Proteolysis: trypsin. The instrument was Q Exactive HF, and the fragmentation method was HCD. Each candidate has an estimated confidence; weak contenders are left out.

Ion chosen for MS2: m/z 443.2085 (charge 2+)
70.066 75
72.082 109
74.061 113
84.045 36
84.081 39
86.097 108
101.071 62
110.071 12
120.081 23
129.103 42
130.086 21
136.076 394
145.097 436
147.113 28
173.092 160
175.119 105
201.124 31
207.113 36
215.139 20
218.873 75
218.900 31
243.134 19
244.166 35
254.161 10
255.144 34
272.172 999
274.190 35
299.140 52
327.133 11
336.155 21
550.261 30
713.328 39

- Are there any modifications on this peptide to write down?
  No reportable modification.

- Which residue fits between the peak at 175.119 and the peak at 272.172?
  A gap of 97.053 fits proline (P), residue mass 97.053.

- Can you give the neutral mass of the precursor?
  By the relation M = (m/z − 1.00728) × 2, M is 884.402 Da.

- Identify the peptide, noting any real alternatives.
  TAYYDPR (confidence 98%)

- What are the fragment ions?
  70.066	imm. P
74.061	a1
136.076	imm. Y
145.097	a2
173.092	b2
175.119	y1
254.161	y2-H2O
255.144	y2-NH3
272.172	y2
299.140	internal YY-CO
327.133	internal YY
336.155	b3
550.261	y4
713.328	y5

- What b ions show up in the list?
  b2 and b3.

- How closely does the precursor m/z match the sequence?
  Calculated m/z 443.2087 implies an error of -0.4 ppm.

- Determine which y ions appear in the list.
  y1, y2, y4 and y5.